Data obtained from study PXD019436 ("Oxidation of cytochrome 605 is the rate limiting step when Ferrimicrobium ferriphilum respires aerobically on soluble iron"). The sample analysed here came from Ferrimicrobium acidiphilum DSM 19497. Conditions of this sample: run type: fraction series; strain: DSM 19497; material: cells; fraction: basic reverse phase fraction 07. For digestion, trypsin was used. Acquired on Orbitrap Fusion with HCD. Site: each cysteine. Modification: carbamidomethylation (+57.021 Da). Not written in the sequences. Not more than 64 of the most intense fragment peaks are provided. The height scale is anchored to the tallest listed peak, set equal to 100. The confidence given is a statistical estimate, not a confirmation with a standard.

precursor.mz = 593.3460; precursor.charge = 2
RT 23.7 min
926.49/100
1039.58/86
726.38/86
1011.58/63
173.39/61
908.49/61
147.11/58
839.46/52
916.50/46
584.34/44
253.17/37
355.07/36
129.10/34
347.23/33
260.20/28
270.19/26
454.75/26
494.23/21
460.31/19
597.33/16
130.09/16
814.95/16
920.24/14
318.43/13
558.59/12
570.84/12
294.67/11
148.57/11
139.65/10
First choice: LRPTQ[Deamidated]EISLK - 0.95
Molecular formula: C52H92N14O17
Calculated monoisotopic mass: 1184.6765 Da
Mass error: +0.8 ppm
Matched intensity: 79%
Bonds covered: 6 of 9
From protein: Small ribosomal subunit protein uS4 (rpsD, A0A0D8FYR5)
Residues: 140-149
Species: Ferrimicrobium acidiphilum
Observed mass: 1184.677 Da
Stretches of unproven order: L1-R2, P3-Q5
Peak identities: b8 926.49, b9 1039.58, b6 726.38, a9 1011.58, b8-H2O 908.49, y1 147.11, b7 839.46, y8 916.50, parent-H2O^2 584.34, b2-NH3 253.17, y1-H2O 129.10, y3 347.23, y2 260.20, b2 270.19, b8-H2O^2 454.75, y4 460.31, b5 597.33, y1-NH3 130.09